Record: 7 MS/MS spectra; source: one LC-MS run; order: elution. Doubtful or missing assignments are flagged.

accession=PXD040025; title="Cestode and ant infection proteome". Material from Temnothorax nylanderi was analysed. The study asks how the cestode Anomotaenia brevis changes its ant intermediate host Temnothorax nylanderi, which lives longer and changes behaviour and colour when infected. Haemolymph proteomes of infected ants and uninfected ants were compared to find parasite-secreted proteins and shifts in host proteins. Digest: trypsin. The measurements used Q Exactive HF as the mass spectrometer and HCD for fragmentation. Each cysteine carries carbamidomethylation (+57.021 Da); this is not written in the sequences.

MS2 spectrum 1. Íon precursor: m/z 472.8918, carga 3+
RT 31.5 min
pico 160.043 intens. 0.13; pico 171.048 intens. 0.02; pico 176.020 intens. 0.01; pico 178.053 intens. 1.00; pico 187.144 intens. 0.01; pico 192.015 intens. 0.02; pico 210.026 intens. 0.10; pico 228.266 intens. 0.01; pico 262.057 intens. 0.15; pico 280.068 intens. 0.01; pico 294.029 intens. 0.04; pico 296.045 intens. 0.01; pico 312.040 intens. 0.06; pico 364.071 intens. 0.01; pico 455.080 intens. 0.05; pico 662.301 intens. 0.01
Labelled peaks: none made
Leading candidate: none found
Measured neutral mass: 1415.654 Da

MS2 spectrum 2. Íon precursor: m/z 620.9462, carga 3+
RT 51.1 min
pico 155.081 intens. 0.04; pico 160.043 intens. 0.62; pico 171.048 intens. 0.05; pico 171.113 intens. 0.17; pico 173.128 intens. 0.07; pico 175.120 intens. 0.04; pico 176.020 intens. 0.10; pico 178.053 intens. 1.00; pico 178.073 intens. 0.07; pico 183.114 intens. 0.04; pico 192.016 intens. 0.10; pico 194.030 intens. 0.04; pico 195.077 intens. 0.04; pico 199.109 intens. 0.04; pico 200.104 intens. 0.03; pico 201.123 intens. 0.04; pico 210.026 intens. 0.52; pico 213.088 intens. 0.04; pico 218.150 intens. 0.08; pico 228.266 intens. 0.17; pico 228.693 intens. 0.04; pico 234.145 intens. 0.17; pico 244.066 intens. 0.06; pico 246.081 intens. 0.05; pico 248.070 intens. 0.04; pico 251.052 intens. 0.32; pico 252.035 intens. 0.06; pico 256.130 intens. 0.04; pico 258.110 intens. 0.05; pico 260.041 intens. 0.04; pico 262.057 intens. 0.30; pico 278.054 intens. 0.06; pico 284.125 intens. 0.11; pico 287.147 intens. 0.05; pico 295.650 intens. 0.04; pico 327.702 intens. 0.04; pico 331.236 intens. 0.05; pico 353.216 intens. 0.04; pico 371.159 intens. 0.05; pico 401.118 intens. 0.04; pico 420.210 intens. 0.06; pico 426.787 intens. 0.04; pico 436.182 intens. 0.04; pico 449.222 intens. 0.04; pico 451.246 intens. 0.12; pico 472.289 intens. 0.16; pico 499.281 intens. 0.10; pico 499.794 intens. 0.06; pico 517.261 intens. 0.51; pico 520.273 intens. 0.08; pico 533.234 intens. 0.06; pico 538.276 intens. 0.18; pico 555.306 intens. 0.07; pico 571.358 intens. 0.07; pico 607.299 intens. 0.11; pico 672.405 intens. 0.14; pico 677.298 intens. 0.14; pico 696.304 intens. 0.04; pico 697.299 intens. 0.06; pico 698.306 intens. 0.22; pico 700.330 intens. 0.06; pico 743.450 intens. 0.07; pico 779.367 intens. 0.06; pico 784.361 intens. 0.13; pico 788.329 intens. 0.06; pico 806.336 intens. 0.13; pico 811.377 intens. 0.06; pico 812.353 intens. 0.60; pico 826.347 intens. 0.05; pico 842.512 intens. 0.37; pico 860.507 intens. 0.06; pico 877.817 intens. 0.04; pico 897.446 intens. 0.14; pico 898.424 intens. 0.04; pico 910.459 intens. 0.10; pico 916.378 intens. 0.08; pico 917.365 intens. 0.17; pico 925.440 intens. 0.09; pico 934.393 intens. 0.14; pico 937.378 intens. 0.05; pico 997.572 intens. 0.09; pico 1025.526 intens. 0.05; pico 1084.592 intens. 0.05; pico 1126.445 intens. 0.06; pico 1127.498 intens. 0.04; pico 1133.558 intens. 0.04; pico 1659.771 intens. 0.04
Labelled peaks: 234.145 y2 | 284.125 internal PGE | 287.147 b2-NH3 | 371.159 internal PGES | 420.210 y4 | 451.246 b3 | 517.261 y5 | 520.273 b4-H2O | 538.276 b4 | 677.298 y6 | 698.306 b5 | 784.361 a6 | 788.329 y7-H2O | 806.336 y7 | 812.353 b6 | 897.446 a7 | 916.378 y8-H2O | 917.365 y8-NH3 | 925.440 b7 | 934.393 y8
Leading candidate: RFFSCNIQECPGESK as its M+2 isotope
Confidence: secure, 99%
Molecular formula: C78H119N23O26S2
Monoisotopic mass: 1857.8138 Da
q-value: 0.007
Measured neutral mass: 1859.817 Da (M+2 peak)

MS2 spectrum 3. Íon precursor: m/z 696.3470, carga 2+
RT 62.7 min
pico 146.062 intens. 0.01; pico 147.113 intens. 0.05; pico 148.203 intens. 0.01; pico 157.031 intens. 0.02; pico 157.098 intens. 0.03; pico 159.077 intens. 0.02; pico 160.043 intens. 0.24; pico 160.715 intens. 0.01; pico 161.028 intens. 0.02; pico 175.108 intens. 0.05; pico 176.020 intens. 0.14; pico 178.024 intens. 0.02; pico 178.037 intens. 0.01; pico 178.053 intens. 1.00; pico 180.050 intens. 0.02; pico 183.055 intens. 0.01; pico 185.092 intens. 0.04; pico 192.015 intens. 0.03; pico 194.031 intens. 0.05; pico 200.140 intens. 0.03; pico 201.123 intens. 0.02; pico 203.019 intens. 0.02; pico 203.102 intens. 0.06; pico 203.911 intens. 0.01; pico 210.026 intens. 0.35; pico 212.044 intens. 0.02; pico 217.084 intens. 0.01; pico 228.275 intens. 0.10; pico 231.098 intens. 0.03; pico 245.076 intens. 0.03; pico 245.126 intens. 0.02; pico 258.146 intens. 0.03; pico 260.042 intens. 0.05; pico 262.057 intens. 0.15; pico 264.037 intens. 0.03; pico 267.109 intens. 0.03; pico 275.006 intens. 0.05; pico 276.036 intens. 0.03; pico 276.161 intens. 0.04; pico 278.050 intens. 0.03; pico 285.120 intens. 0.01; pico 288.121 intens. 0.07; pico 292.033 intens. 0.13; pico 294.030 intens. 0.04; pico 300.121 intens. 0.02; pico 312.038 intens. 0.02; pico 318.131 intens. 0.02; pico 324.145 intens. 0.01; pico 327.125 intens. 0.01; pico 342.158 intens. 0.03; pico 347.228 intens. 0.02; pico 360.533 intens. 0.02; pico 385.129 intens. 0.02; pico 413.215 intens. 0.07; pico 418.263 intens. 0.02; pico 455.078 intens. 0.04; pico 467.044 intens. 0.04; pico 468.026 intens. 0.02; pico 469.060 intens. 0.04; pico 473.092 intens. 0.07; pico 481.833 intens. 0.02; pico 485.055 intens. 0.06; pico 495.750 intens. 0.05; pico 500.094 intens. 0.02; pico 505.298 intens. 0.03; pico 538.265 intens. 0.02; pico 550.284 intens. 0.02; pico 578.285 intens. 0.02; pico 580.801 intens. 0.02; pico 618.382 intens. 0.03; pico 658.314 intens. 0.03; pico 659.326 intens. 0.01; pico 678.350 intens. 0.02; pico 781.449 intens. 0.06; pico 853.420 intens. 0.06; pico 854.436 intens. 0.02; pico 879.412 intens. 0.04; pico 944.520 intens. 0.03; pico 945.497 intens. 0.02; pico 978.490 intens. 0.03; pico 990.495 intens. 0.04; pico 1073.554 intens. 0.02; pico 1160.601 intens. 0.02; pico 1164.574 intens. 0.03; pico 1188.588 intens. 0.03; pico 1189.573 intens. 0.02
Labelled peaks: 147.113 y1 | 175.108 a2 | 185.092 b2-H2O | 203.102 b2 | 300.121 b3-H2O | 318.131 b3 | 347.228 y3 | 418.263 y4 | 505.298 y5 | 618.382 y6 | 781.449 y7 | 944.520 y8 | 1073.554 y9 | 1188.588 y10
Leading candidate: TTDEYYLSATVK as its M+1 isotope
Confidence: probable, 90%
Molecular formula: C62H95N13O23
Monoisotopic mass: 1389.6664 Da
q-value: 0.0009
Measured neutral mass: 1390.679 Da (M+1 peak)

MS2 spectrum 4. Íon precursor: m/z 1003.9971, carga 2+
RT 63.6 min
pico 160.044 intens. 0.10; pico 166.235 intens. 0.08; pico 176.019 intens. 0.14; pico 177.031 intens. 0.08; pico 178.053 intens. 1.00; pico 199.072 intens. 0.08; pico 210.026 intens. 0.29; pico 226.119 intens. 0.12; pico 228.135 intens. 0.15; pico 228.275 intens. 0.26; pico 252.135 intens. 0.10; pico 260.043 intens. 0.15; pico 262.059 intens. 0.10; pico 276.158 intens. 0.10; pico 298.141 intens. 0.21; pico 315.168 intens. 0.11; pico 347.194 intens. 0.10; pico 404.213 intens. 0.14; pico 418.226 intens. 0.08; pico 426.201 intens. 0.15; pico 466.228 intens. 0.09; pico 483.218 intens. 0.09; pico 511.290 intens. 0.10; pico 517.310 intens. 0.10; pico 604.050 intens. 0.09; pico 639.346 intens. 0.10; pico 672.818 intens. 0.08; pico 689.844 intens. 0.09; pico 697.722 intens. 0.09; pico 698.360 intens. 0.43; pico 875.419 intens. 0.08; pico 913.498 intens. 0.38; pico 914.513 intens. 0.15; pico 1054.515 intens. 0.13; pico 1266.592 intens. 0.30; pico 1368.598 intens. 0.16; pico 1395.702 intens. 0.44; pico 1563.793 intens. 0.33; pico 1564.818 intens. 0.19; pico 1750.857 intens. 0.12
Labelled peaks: 276.158 y2 | 347.194 y3 | 418.226 y4 | 639.346 b7 | 875.419 y17^2 | 1054.515 y10 | 1266.592 y12
Leading candidate: GAKPDGLTPDGTSYLDAAEK as its M+1 isotope
Confidence: probable, 90%
Molecular formula: C86H136N22O33
Monoisotopic mass: 2004.9640 Da
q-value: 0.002
Measured neutral mass: 2005.980 Da (M+1 peak)

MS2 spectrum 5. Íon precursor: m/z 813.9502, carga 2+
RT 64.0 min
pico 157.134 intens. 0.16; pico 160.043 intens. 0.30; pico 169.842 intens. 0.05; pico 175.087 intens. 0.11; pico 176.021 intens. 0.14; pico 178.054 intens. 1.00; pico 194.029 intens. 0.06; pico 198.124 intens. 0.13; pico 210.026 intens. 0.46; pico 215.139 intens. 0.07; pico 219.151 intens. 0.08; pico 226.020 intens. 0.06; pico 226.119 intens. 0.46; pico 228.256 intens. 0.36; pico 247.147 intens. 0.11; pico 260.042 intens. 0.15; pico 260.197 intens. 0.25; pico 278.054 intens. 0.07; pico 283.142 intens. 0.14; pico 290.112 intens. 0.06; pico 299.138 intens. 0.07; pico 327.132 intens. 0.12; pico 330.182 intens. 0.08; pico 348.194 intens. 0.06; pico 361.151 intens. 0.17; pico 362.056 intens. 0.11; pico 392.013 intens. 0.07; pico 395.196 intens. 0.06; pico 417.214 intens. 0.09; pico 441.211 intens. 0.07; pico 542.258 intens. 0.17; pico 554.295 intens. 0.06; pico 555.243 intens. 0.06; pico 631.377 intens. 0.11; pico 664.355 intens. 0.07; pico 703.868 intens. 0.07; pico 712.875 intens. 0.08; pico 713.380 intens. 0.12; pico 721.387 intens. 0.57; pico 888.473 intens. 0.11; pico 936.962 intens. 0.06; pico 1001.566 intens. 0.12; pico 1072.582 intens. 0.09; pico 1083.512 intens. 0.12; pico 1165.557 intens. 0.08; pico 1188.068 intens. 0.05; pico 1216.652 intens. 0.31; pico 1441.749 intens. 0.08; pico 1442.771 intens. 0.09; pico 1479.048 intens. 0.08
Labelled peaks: 157.134 a2 | 260.197 y2 | 283.142 internal PQG | 441.211 internal PQGSA | 554.295 b6 | 631.377 y6 | 664.355 y13-NH3^2 | 712.875 y14-NH3^2 | 713.380 y14-NH3^2 13C | 721.387 y14^2 | 888.473 y8 | 1001.566 y9 | 1072.582 y10 | 1216.652 y12 | 1441.749 y14
Leading candidate: AIPQGSALQESNAVIK as its M+1 isotope
Confidence: probable, 90%
Molecular formula: C70H120N20O24
Monoisotopic mass: 1624.8784 Da
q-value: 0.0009
Measured neutral mass: 1625.886 Da (M+1 peak)

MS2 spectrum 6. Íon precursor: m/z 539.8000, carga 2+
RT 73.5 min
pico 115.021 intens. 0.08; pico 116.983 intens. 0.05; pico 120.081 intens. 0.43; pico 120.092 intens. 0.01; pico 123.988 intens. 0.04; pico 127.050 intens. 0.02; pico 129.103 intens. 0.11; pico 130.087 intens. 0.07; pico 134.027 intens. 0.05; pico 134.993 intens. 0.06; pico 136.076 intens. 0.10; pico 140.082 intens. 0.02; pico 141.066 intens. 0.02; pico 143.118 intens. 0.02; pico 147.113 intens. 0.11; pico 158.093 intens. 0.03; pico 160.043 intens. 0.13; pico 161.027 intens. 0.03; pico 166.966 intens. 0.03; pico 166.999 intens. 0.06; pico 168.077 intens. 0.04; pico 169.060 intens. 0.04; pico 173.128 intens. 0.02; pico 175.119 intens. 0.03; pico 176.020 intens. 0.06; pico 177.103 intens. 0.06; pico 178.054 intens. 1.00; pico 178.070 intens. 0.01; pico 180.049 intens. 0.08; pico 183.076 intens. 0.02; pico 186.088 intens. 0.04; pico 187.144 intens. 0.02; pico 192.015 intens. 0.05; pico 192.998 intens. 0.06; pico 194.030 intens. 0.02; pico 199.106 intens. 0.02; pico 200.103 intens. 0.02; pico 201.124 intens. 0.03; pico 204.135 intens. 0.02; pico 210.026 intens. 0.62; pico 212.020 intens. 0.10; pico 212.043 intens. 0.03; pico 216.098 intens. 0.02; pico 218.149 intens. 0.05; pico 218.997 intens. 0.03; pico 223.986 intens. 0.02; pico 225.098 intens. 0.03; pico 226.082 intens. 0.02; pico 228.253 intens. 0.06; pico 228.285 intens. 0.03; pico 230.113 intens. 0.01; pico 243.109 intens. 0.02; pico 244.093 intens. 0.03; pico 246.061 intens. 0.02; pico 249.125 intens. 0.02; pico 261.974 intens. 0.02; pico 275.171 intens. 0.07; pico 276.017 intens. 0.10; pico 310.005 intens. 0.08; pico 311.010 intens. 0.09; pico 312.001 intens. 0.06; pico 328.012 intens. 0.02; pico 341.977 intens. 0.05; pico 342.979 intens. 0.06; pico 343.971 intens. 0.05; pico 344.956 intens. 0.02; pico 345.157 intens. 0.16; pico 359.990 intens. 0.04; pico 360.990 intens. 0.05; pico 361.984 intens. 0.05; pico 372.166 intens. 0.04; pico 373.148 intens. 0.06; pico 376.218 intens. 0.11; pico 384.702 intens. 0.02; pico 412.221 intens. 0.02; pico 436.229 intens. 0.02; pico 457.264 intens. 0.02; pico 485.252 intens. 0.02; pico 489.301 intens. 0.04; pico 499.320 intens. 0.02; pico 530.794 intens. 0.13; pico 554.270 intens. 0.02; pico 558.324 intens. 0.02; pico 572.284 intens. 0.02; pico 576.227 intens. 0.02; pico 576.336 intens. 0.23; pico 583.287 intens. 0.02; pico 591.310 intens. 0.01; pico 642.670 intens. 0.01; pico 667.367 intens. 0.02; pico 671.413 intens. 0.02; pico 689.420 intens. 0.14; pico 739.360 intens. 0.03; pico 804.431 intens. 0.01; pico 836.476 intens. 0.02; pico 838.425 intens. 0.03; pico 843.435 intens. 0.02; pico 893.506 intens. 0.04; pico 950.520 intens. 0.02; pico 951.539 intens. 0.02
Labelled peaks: 120.081 imm F | 129.103 y1-H2O | 130.087 y1-NH3 | 147.113 y1 | 158.093 a2 | 168.077 b2-H2O | 169.060 b2-NH3 | 186.088 b2 | 201.124 y2-NH3 | 218.149 y2 | 225.098 b3-H2O | 226.082 b3-NH3 | 230.113 internal TGA | 243.109 b3 | 275.171 y3 | 372.166 b4-H2O | 373.148 b4-NH3 | 376.218 y4 | 485.252 b5-H2O | 489.301 y5 | 530.794 p-H2O^2 | 558.324 y6-H2O | 572.284 b6-H2O | 576.336 y6 | 671.413 y7-H2O | 689.420 y7 | 804.431 b8 | 836.476 y8 | 843.435 b9-H2O | 893.506 y9 | 950.520 y10
Leading candidate: QGGFLSLTGAK
Confidence: secure, 99%
Molecular formula: C48H79N13O15
Monoisotopic mass: 1077.5819 Da
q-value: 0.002
Measured neutral mass: 1077.585 Da

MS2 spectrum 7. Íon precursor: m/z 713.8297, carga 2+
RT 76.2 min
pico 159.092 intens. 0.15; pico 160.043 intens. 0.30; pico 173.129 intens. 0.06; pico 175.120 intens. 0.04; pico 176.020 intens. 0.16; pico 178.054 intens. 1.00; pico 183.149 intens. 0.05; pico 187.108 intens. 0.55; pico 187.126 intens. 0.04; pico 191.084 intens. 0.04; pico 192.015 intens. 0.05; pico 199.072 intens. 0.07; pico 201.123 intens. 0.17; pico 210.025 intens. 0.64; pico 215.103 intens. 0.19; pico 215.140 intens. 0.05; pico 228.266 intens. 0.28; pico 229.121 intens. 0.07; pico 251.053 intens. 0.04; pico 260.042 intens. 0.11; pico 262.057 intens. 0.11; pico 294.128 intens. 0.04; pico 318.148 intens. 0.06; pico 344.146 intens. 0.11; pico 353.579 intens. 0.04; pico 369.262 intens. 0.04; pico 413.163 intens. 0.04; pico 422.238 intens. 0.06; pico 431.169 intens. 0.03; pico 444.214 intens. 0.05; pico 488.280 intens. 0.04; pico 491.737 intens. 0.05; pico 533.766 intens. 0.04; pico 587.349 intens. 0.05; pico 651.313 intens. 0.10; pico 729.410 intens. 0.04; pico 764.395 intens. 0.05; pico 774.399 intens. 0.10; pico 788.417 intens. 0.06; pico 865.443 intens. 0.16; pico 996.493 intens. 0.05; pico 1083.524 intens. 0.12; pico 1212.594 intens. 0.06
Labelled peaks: 187.108 a2 | 215.103 b2 | 344.146 b3 | 413.163 b4-H2O | 422.238 y3 | 431.169 b4 | 651.313 y5 | 764.395 y6 | 865.443 y7 | 996.493 y8 | 1083.524 y9
Leading candidate: DVESMTLNN[+0.9840]FQK
Confidence: uncertain, 60%
Alternatives: DVESMTLN[+0.9840]NFQK [uncertain, 40%]
The site of the modification is ambiguous.
Measured neutral mass: 1425.645 Da